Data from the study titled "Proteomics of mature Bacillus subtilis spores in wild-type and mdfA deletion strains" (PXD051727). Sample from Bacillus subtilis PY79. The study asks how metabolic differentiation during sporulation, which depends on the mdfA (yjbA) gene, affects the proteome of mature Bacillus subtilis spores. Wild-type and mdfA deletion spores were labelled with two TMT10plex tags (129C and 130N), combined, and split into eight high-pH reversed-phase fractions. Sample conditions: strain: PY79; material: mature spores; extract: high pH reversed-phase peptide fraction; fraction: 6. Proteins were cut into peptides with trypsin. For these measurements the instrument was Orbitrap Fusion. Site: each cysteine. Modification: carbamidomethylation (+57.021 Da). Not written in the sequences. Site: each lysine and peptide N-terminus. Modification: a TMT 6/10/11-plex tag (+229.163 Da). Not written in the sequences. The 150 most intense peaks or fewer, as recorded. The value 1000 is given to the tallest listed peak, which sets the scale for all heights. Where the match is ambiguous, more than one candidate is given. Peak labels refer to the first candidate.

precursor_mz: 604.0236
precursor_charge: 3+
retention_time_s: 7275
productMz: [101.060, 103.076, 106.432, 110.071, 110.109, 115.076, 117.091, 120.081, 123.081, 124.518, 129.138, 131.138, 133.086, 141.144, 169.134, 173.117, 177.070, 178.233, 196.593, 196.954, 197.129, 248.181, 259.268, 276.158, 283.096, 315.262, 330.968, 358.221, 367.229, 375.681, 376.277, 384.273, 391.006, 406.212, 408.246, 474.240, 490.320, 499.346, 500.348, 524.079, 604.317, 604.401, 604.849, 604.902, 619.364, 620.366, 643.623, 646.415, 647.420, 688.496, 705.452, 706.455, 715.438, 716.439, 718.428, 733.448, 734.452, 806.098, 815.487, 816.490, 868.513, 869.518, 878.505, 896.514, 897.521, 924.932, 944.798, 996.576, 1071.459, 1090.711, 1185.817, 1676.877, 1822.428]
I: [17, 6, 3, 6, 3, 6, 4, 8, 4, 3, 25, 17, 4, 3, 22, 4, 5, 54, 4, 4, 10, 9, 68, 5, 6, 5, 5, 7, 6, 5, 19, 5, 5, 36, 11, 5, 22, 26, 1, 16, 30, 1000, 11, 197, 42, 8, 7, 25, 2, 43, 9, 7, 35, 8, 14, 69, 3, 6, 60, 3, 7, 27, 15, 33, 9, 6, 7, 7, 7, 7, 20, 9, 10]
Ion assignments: 376.277 is y1 +K; 490.320 is y2 +N; 619.364 is y3 +E; 718.428 is y4 +V; 815.487 is y5 +P; 408.246 is y5^2+; 499.346 is b3 +IGV; 646.415 is b4 +F; 733.448 is b5 +S; 896.514 is b6 +Y; 715.438 is b5-H2O; 878.505 is b6-H2O; 315.262 is a1; 705.452 is a5; 868.513 is a6; 169.134 is VP-CO internal; 197.129 is VP internal; 120.081 is imm. F; 129.138 is tag reporter; 131.138 is tag reporter; 500.348 is b3 isotope; 620.366 is y3 isotope; 647.420 is b4 isotope; 706.455 is a5 isotope; 716.439 is b5-H2O isotope; 734.452 is b5 isotope; 816.490 is y5 isotope; 897.521 is b6 isotope
Sequence: IGVFSYVPVENK
Match probability: 0.99
PTMs: only the fixed ones
Chemical formula: C80[13C]8H138N16[15N]2O22
Error: +2.6 ppm
Share of listed intensity explained: 23%
Cleavages seen: 9 of 11
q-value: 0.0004
From protein: Sporulation protein YpeB (ypeB, P38490)
Protein's organism: Bacillus subtilis
Neutral mass: 1809.049 Da
Order not shown by the fragments: I1-V3